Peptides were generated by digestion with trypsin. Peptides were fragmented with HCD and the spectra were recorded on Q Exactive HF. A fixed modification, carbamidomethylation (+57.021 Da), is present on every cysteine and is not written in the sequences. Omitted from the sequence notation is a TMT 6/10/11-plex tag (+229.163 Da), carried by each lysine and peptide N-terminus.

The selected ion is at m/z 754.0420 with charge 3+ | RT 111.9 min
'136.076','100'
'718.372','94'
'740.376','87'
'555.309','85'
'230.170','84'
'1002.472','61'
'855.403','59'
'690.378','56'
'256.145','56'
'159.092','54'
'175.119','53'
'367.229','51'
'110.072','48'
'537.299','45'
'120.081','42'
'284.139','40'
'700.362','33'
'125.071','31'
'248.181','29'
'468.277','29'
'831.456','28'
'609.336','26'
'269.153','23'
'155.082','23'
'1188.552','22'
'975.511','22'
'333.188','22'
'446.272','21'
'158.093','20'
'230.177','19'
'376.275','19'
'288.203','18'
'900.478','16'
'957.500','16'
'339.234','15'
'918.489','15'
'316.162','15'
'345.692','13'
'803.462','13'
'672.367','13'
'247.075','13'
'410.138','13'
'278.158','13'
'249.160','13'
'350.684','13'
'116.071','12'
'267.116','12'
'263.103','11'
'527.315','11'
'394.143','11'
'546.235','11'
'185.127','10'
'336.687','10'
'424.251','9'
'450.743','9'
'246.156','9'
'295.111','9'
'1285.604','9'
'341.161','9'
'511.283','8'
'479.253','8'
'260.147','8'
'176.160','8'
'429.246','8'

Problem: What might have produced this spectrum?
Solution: HTSYISGPWFDMYLSAR
Probability correct: 0.99

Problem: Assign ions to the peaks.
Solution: 136.076 -> Imm-Y; 718.372 -> b4; 740.376 -> y6; 555.309 -> b3; 230.170 -> tag ion; 1002.472 -> y8; 855.403 -> y7; 690.378 -> a4; 256.145 -> int. PW-CO; 159.092 -> Imm-W; 175.119 -> y1; 367.229 -> b1; 110.072 -> Imm-H; 537.299 -> b3-H2O; 120.081 -> Imm-F; 284.139 -> int. PW; 700.362 -> b4-H2O; 468.277 -> b2; 831.456 -> b5; 609.336 -> y5; 269.153 -> b3-H2O^2+; 155.082 -> int. GP; 1188.552 -> y9; 975.511 -> b7; 333.188 -> y3; 446.272 -> y4; 158.093 -> y1-NH3; 900.478 -> b6-H2O; 957.500 -> b7-H2O; 339.234 -> a1; 918.489 -> b6; 316.162 -> y3-NH3; 803.462 -> a5; 247.075 -> int. DM; 410.138 -> int. DMY; 278.158 -> b3^2+; 350.684 -> b4-H2O^2+; 267.116 -> int. MY-CO; 263.103 -> int. FD; 527.315 -> a3; 394.143 -> int. FDM; 546.235 -> int. PWFD; 450.743 -> b6-H2O^2+; 246.156 -> y2; 295.111 -> int. MY; 1285.604 -> y10; 341.161 -> int. GPW; 479.253 -> b7-H2O^2+; 429.246 -> y4-NH3

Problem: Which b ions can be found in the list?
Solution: b1, b2, b3, b4, b5, b6 and b7.

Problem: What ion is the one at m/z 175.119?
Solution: Assignment for m/z 175.119: y1, i.e. the last residue (R), charge 1+.

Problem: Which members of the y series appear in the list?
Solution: y1, y2, y3, y4, y5, y6, y7, y8, y9 and y10.

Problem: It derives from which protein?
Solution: Carnitine O-palmitoyltransferase 2, mitochondrial (CPT2, P23786), residues 108 to 124.